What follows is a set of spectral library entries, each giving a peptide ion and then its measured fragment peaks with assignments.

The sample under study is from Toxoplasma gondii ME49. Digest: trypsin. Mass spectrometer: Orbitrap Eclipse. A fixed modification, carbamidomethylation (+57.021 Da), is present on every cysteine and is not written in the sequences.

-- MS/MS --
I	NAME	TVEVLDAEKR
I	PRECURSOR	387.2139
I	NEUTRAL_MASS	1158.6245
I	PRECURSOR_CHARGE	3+
84.044(5%) = immonium E-H2O
84.081(7%) = immonium K-NH3
86.096(75%) = immonium L/I
101.071(7%)
102.055(4%) = immonium E
112.087(5%) = immonium R-NH3
115.086(4%)
119.049(4%)
120.081(20%)
128.107(5%)
129.102(25%)
130.087(5%)
131.081(4%)
136.076(32%)
143.118(7%)
147.113(7%)
155.118(6%)
157.133(53%)
158.092(13%) = y1-NH3
159.077(4%)
173.092(5%)
173.129(49%) = a2
175.119(89%) = y1
183.113(13%) = b2-H2O
185.128(17%)
185.165(17%)
187.071(6%)
199.180(11%)
201.089(4%)
201.123(32%) = b2
211.106(4%)
213.160(12%)
219.116(4%)
229.119(9%)
240.135(4%)
244.166(13%)
259.140(10%)
271.177(9%)
275.208(4%)
276.165(5%)
288.204(8%)
303.214(11%) = y2
345.223(10%)
359.242(7%)
360.200(6%)
361.205(7%)
366.207(6%) = y6++
370.246(10%)
389.251(21%)
432.252(6%) = y3
474.288(8%)
503.293(17%) = y4
518.293(27%)
527.328(6%)
532.348(4%)
547.284(20%)
573.336(30%)
589.330(100%)
616.379(5%)
618.321(25%) = y5
642.354(5%)
660.367(65%)
679.415(4%)
731.402(23%) = y6
Estimated confidence: almost certain, 99%

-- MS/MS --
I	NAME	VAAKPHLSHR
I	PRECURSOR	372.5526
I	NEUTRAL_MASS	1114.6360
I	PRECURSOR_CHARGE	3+
84.081(6%) = immonium K-NH3
86.096(1%) = immonium L/I
110.071(5%) = immonium H
115.087(3%) = AA-CO internal
129.102(61%)
143.082(1%) = AA internal
143.118(13%) = a2
158.092(1%) = y1-NH3
166.061(5%)
171.113(6%) = b2
175.119(15%) = y1
200.140(9%) = AK internal
207.124(3%) = PH-CO internal
223.155(2%) = HL-CO internal
225.098(2%) = SH internal
226.155(2%) = KP internal
235.119(19%) = PH internal
251.151(2%) = HL internal
252.146(1%)
254.150(1%)
295.153(2%) = y2-NH3
312.178(3%) = y2
316.175(1%) = y5-H2O++
325.181(26%) = y5++
330.173(4%)
338.183(1%) = HLS internal
339.178(1%)
339.531(1%) = y9+++
348.204(2%) = PHL internal
363.215(2%) = KPH internal
364.702(4%) = y6-H2O++
366.179(1%)
368.229(1%) = AAKP internal
382.184(3%) = y3-NH3
399.211(20%) = y3
428.749(2%) = y7-H2O++
429.242(2%) = y7-NH3++
434.251(2%) = AKPH internal
435.236(1%) = PHLS internal
437.755(8%) = y7++
452.264(1%)
473.273(4%) = y8++
477.292(1%)
494.284(2%) = y4-H2O
495.268(3%) = y4-NH3
505.289(3%)
508.792(10%) = y9++
512.295(33%) = y4
544.299(1%)
554.285(1%)
572.296(2%) = PHLSH internal
589.321(2%)
632.327(2%) = y5-NH3
649.353(21%) = y5
686.373(3%)
728.394(3%) = y6-H2O
729.380(7%) = y6-NH3
746.405(100%) = y6
874.500(2%) = y7
Estimated confidence: almost certain, 99%

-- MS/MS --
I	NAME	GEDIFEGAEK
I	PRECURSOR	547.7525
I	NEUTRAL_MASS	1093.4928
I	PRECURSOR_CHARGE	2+
84.044(21%) = immonium E-H2O
84.080(30%) = immonium K-NH3
86.096(51%) = immonium L/I
101.070(10%)
102.055(17%) = immonium E
110.071(12%)
120.080(56%) = immonium F
129.102(72%) = y1-H2O
130.086(12%) = y1-NH3
136.075(28%)
141.066(25%)
141.103(11%)
147.113(25%) = y1
157.097(13%)
159.076(54%) = a2
169.097(12%)
171.149(13%)
173.128(69%)
175.119(27%)
177.102(9%)
181.498(22%)
185.092(13%)
185.165(12%)
187.071(48%) = b2
201.123(42%)
211.144(13%)
213.161(9%)
260.198(9%)
270.147(14%)
276.157(8%) = y2
302.098(48%) = b3
335.676(12%)
404.213(33%) = y4
428.231(8%)
491.253(25%)
503.284(16%)
515.249(8%) = y5-H2O
533.258(25%) = y5
538.765(21%)
551.784(9%)
592.812(11%)
611.352(23%)
615.809(9%)
624.355(13%)
625.360(14%)
641.334(8%)
641.841(36%)
663.310(19%)
680.324(100%) = y6
689.382(12%)
698.380(23%)
793.405(18%) = y7
800.410(13%)
802.469(13%)
803.461(19%)
810.384(23%)
813.418(19%)
817.341(10%)
882.416(9%)
884.446(28%)
896.390(22%)
908.437(71%) = y8
939.513(12%)
1098.595(12%)
Estimated confidence: almost certain, 99%

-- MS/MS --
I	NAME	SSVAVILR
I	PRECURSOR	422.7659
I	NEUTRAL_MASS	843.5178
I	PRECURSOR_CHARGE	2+
84.044(3%)
84.081(3%)
86.096(23%) = immonium L/I
87.055(3%)
102.055(6%)
110.071(7%)
115.086(2%)
116.071(3%)
120.081(21%)
129.066(6%)
129.102(3%)
130.086(3%)
136.076(13%)
141.102(4%)
143.118(9%) = VA-CO internal
147.076(16%) = a2
147.113(3%)
157.061(5%) = b2-H2O
157.133(2%)
158.093(4%) = y1-NH3
159.113(8%) = SV-CO internal
169.098(2%) = SV-H2O internal
171.113(8%) = VA internal
175.071(14%) = b2
175.119(34%) = y1
178.087(3%)
187.108(3%) = SV internal
195.089(2%)
199.180(2%) = IL-CO internal
201.123(23%)
213.160(2%) = VI internal
217.134(5%)
223.108(22%)
227.176(2%) = IL internal
228.135(3%)
229.119(8%)
245.128(2%)
246.155(3%)
251.102(3%)
256.129(20%) = b3-H2O
270.181(4%) = VAV internal
271.177(11%) = y2-NH3
274.140(5%) = b3
284.198(5%) = AVI internal
288.204(7%) = y2
326.183(5%)
329.687(2%)
343.208(9%)
345.177(5%) = b4
384.261(5%) = y3-NH3
401.287(20%) = y3
403.233(2%)
414.246(7%)
474.266(5%)
500.356(43%) = y4
545.304(9%)
561.312(5%)
571.392(100%) = y5
605.279(4%)
616.341(17%)
633.276(3%)
658.367(8%)
670.461(33%) = y6
757.490(3%) = y7
Estimated confidence: almost certain, 99%

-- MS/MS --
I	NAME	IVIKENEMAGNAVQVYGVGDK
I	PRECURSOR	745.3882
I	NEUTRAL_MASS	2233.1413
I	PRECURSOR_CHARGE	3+
129.102(16%) = y1-H2O
130.086(7%) = y1-NH3
136.076(8%) = immonium Y
147.113(8%) = y1
159.091(11%)
172.071(7%) = GN internal
185.165(42%) = a2
213.160(41%) = b2
228.135(11%) = VQ internal
242.186(8%) = IK internal
243.109(20%) = AGN internal
262.140(6%) = y2
283.143(6%)
297.156(9%)
319.162(38%) = y3
326.245(6%) = b3
413.738(7%) = b7++
418.231(13%) = y4
424.220(13%) = y8-H2O++
431.190(7%)
475.251(47%) = y5
514.779(10%) = b9++
529.752(8%)
547.285(6%)
577.796(7%)
586.320(7%)
600.310(9%) = b11++
614.317(9%)
632.271(9%)
635.829(73%) = b12++
638.317(75%) = y6
662.850(9%)
697.423(6%) = b6
703.317(7%)
736.397(7%)
737.384(71%) = y7
816.404(11%)
826.471(50%) = b7
827.462(9%)
847.428(15%) = y8-H2O
848.418(59%) = y8-NH3
865.443(100%) = y8
888.454(10%)
888.970(7%)
945.417(9%)
957.508(23%) = b8
964.513(70%) = y9
987.457(16%)
1003.000(7%) = y19-NH3++
1011.506(10%) = y19++
1028.543(19%) = b9
1035.548(19%) = y10
1058.491(18%)
1085.570(21%) = b10
1086.536(6%)
1140.526(6%)
1149.591(6%) = y11
1157.578(6%)
1189.577(7%) = y12-NH3
1199.617(7%) = b11
1206.613(26%) = y12
1270.648(19%) = b12
1277.644(10%) = y13
1369.708(6%) = b13
Estimated confidence: almost certain, 99%

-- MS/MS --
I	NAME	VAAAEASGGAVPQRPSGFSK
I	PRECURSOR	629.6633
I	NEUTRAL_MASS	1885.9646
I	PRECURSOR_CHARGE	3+
110.071(4%)
115.086(3%) = AA-CO internal
129.101(6%) = y1-H2O
130.085(3%) = y1-NH3
143.081(10%) = AA internal
143.117(15%) = a2
147.113(3%) = y1
169.096(3%)
171.112(24%) = b2
173.092(4%) = AE-CO internal
175.119(6%)
197.128(5%) = VP internal
201.086(6%) = AE internal
202.083(3%) = SGG internal
214.118(3%) = AAA internal
226.118(3%) = PQ internal
234.144(7%) = y2
242.150(17%) = b3
260.107(5%)
272.124(8%) = AAE internal
273.119(14%) = ASGG internal
285.191(3%) = a4
313.186(3%) = b4
343.160(4%) = AAAE internal
344.157(7%)
371.192(3%)
414.183(4%)
455.188(6%)
495.228(3%)
502.269(21%) = y9++
503.247(12%)
551.799(5%) = y10++
556.214(3%)
558.062(3%)
615.833(7%) = y12++
622.320(5%) = y6
643.309(4%)
644.343(9%) = y13++
658.979(4%)
687.861(25%) = y14++
714.360(4%)
723.378(19%) = y15++
728.358(11%)
737.825(3%)
778.420(4%) = y7
778.888(3%) = y16-H2O++
787.896(12%) = y16++
814.418(3%) = y17-H2O++
823.420(9%) = y17++
835.900(11%)
857.431(4%)
858.938(14%) = y18++
875.440(7%)
894.453(5%) = y19++
926.422(3%)
985.519(7%) = y9-H2O
999.508(7%)
1003.531(100%) = y9
1102.597(12%) = y10
1141.576(3%)
1173.632(4%) = y11
1230.648(6%) = y12
1287.673(7%) = y13
1374.712(10%) = y14
Estimated confidence: almost certain, 99%